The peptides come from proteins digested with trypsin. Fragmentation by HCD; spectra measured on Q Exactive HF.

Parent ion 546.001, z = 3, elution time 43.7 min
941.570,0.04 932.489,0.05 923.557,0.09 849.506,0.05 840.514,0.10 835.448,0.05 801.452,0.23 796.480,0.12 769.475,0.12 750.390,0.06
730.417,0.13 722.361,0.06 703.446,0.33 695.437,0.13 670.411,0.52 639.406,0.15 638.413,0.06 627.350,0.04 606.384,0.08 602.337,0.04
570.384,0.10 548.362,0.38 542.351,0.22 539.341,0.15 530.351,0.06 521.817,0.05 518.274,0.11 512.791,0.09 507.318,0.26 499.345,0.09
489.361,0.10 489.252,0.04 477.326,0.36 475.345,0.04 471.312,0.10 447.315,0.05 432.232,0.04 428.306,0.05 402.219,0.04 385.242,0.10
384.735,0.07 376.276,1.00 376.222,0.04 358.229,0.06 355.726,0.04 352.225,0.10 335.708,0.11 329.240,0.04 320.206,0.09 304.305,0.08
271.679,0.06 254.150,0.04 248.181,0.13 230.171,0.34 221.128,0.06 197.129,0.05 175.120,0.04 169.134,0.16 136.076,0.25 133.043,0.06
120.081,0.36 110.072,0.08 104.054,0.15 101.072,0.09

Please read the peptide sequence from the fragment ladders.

The neutral mass calculated from the precursor m/z 546.001 and charge 3+ is 1634.981 Da.

Take water plus a proton (19.018) as the start and read the y series from the C-terminus:
y1 376.276: +357.258 = K(+229.16)
y2 477.326: +101.050 = T
y3 548.362: +71.036 = A
y4 695.437: +147.075 = F
y5 796.480: +101.043 = T
Spacing between the final y ion and MH+: 839.51 = an open gap

The b-ion series, read from the N-terminus, with a start of 1.007 (one proton):
b1 358.229: +357.222 = Q with the terminal +229.16
b2 471.312: +113.083 = L/I
b3 542.351: +71.039 = A
b4 670.411: +128.060 = Q
b5 769.475: +99.064 = V
b6 840.514: +71.039 = A
b7 941.570: +101.056 = T

The peptide comes out as (tmt)-QLAQVATFATK(tmt), calculated mass 1634.976 Da. The mass differences alone cannot distinguish L from I.

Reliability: firm
Peak labels:
| m/z | ion |
|---|---|
| 376.276 | y(1) +K(tmt) |
| 477.326 | y(2) +T |
| 548.362 | y(3) +A |
| 695.437 | y(4) +F |
| 796.480 | y(5) +T |
| 358.229 | b(1) +(tmt)-Q |
| 471.312 | b(2) +L |
| 542.351 | b(3) +A |
| 670.411 | b(4) +Q |
| 769.475 | b(5) +V |
| 840.514 | b(6) +A |
| 941.570 | b(7) +T |
| 530.351 | y(3)-H2O |
| 849.506 | y(6)-H2O |
| 923.557 | b(7)-H2O |
| 101.072 | imm Q |
| 120.081 | imm F |
| 230.171 | tag ion |